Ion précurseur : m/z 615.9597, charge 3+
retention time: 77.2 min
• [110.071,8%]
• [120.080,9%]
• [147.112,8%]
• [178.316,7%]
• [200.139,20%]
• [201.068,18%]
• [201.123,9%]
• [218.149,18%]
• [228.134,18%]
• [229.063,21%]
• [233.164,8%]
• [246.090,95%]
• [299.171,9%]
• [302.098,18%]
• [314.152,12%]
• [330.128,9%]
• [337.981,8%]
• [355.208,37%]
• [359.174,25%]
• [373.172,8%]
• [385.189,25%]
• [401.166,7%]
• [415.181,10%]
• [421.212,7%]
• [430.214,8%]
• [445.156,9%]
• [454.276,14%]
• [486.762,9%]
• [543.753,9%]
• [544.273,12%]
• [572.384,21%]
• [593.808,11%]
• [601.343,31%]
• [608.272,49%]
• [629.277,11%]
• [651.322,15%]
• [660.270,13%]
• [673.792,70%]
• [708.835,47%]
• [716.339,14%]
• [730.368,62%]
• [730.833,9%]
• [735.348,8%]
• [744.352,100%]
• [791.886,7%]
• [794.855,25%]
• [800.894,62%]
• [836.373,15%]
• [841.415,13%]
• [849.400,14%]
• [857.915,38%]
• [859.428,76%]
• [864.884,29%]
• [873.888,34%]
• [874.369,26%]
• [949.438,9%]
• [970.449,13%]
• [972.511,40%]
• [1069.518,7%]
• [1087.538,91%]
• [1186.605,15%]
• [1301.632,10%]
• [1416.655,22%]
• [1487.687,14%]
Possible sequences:
- MNLADDVDLEEFVHAK - near certain, 99%
Calculated monoisotopic mass: 1844.8615 Da
Share of listed intensity explained: 68%
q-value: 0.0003
Residues whose order the peaks leave open: none
Ions assigned:
• [110.071,8%] <immonium H>
• [120.080,9%] <immonium F>
• [147.112,8%] <y1>
• [178.316,7%] <unknown>
• [200.139,20%] <y2-18>
• [201.068,18%] <unknown>
• [201.123,9%] <y2-17>
• [218.149,18%] <y2>
• [228.134,18%] <internal NL>
• [229.063,21%] <b2-17>
• [233.164,8%] <unknown>
• [246.090,95%] <b2>
• [299.171,9%] <internal NLA>
• [302.098,18%] <internal ADD>
• [314.152,12%] <unknown>
• [330.128,9%] <internal DDV>
• [337.981,8%] <unknown>
• [355.208,37%] <y3>
• [359.174,25%] <b3>
• [373.172,8%] <unknown>
• [385.189,25%] <unknown>
• [401.166,7%] <internal ADDV>
• [415.181,10%] <internal LADD>
• [421.212,7%] <y7-18^2+>
• [430.214,8%] <b4>
• [445.156,9%] <internal DDVD>
• [454.276,14%] <y4>
• [486.762,9%] <y8^2+>
• [543.753,9%] <unknown>
• [544.273,12%] <y9^2+>
• [572.384,21%] <unknown>
• [593.808,11%] <y10^2+>
• [601.343,31%] <y5>
• [608.272,49%] <unknown>
• [629.277,11%] <unknown>
• [651.322,15%] <y11^2+>
• [660.270,13%] <b6>
• [673.792,70%] <unknown>
• [708.835,47%] <y12^2+>
• [716.339,14%] <unknown>
• [730.368,62%] <unknown>
• [730.833,9%] <unknown>
• [735.348,8%] <y13-18^2+>
• [744.352,100%] <y13^2+>
• [791.886,7%] <y14-18^2+>
• [794.855,25%] <unknown>
• [800.894,62%] <y14^2+>
• [836.373,15%] <unknown>
• [841.415,13%] <y7-18>
• [849.400,14%] <y15-17^2+>
• [857.915,38%] <y15^2+>
• [859.428,76%] <y7>
• [864.884,29%] <unknown>
• [873.888,34%] <unknown>
• [874.369,26%] <unknown>
• [949.438,9%] <unknown>
• [970.449,13%] <unknown>
• [972.511,40%] <y8>
• [1069.518,7%] <y9-18>
• [1087.538,91%] <y9>
• [1186.605,15%] <y10>
• [1301.632,10%] <y11>
• [1416.655,22%] <y12>
• [1487.687,14%] <y13>

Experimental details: Species in the dataset: Yarrowia lipolytica and Rhodotorula toruloides. Sample details: strain: IFO0880; material: cells; method: label-free data-dependent acquisition, Orbitrap Fusion Lumos. The digestion used trypsin. Peptide fragmentation: HCD.